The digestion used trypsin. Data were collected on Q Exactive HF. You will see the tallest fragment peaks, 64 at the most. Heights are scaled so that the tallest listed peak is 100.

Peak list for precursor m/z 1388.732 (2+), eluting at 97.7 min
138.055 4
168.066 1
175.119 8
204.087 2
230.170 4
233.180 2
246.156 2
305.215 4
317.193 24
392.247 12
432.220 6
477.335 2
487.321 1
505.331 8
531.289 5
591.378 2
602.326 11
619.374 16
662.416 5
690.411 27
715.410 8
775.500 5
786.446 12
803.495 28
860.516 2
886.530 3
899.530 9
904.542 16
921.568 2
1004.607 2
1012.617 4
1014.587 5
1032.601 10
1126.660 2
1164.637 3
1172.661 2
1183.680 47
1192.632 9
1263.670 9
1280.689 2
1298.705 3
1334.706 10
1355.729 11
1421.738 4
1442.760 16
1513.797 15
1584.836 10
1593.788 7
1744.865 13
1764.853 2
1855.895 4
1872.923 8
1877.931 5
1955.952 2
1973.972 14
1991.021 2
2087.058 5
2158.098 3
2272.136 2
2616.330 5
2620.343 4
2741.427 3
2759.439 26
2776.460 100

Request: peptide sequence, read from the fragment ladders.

Precursor: m/z 1388.732; charge: 2+; neutral mass: 2775.449 Da.

y series | from C-terminus | start H2O + H+ (19.018):
y1 175.119: +156.101 = R
y2 246.156: +71.037 = A
y3 317.193: +71.037 = A
y4 432.220: +115.027 = D
y5 531.289: +99.069 = V
y6 602.326: +71.037 = A
y7 715.410: +113.084 = L/I
y8 786.446: +71.036 = A
y9 899.530: +113.084 = L/I
y10 1012.617: +113.087 = L/I
y11 1126.660: +114.043 = N
y12 1183.680: +57.020 = G
y13 1298.705: +115.025 = D
y14 1355.729: +57.024 = G
y15 1442.760: +87.031 = S
y16 1513.797: +71.037 = A
y17 1584.836: +71.039 = A
y18 1744.865: +160.029 = C(+57.02)
y19 1872.923: +128.058 = Q
y20 1973.972: +101.049 = T
y21 2087.058: +113.086 = L/I
y22 2158.098: +71.040 = A
y23 2272.136: +114.038 = N
From the last y ion to the intact peptide (MH+): 504.32 = a gap that fits L/I + S, or T + V, after taking off the terminal +304.21 (order open)

Reading from the N-terminal end, the b series starts at a proton (1.007):
b1 392.247: +391.240 = S with the terminal +304.21
b2 505.331: +113.084 = L/I
b3 619.374: +114.043 = N
b4 690.411: +71.037 = A
b5 803.495: +113.084 = L/I
b6 904.542: +101.047 = T
b7 1032.601: +128.059 = Q
b8 1192.632: +160.031 = C(+57.02)
b9 1263.670: +71.038 = A
b10 1334.706: +71.036 = A
b11 1421.738: +87.032 = S
b13 1593.788: +172.050 = a gap that fits D + G (order open)
b15 1764.853: +171.065 = a gap that fits G + N (order open)
b16 1877.931: +113.078 = L/I
b17 1991.021: +113.090 = L/I

The matching sequence is [TMTpro]-SLNALTQC[Carbamidomethyl]AASGDGNILALAVDAAR, which has a calculated mass of 2775.451 Da. Note that the steps do not separate L from I.

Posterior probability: 99%
Annotation:
- y1, 175.12
- y2, 246.16
- tag ion, 305.22
- y3, 317.19
- b1, 392.25
- y4, 432.22
- a2, 477.34
- b2-H2O, 487.32
- b2, 505.33
- y5, 531.29
- a3, 591.38
- y6, 602.33
- b3, 619.37
- a4, 662.42
- b4, 690.41
- y7, 715.41
- a5, 775.50
- y8, 786.45
- b5, 803.50
- b6-H2O, 886.53
- y9, 899.53
- b6, 904.54
- a7, 1004.61
- y10, 1012.62
- b7-H2O, 1014.59
- b7, 1032.60
- y11, 1126.66
- a8, 1164.64
- y12, 1183.68
- b8, 1192.63
- b9, 1263.67
- y13-H2O, 1280.69
- y13, 1298.71
- b10, 1334.71
- y14, 1355.73
- b11, 1421.74
- y15, 1442.76
- y16, 1513.80
- y17, 1584.84
- b13, 1593.79
- y18, 1744.87
- b15, 1764.85
- y19-NH3, 1855.90
- y19, 1872.92
- b16, 1877.93
- y20-H2O, 1955.95
- y20, 1973.97
- b17, 1991.02
- y21, 2087.06
- y22, 2158.10
- y23, 2272.14
- precursor, 2776.46